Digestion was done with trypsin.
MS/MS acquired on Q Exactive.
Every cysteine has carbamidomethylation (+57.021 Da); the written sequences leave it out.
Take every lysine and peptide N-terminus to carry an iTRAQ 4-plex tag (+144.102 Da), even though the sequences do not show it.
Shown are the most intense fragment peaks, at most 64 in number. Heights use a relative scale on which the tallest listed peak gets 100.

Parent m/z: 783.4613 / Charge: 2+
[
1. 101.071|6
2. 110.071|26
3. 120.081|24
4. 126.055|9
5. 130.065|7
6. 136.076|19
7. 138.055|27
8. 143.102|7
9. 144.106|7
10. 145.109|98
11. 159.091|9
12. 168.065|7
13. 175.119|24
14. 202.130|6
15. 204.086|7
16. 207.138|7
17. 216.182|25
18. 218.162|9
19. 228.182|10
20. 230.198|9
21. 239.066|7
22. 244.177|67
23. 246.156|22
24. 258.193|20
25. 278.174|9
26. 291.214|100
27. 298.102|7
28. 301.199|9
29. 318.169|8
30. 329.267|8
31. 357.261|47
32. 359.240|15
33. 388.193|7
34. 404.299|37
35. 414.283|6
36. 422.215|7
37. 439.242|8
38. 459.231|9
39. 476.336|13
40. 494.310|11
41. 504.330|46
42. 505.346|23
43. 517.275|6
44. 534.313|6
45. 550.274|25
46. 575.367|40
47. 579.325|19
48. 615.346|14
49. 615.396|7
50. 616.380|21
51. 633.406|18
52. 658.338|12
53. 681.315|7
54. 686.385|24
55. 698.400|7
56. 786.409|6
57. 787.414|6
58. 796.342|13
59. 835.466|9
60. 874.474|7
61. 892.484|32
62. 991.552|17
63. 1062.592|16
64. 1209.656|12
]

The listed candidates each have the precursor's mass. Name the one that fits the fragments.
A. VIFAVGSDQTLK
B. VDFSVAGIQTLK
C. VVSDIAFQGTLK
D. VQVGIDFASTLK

Answer A: VIFAVGSDQTLK.

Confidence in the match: firm, 99%
Interpreted peaks: imm. Q = 101.071 | imm. F = 120.081 | cleaved tag = 145.109 | a1 = 216.182 | b1 = 244.177 | y1 = 291.214 | a2 = 329.267 | b2 = 357.261 | y2 = 404.299 | a3 = 476.336 | b3 = 504.330 | y3 = 505.346 | b4 = 575.367 | y4-H2O = 615.396 | y4-NH3 = 616.380 | y4 = 633.406 | y6 = 835.466 | y7-H2O = 874.474 | y7 = 892.484 | y8 = 991.552 | y9 = 1062.592 | y10 = 1209.656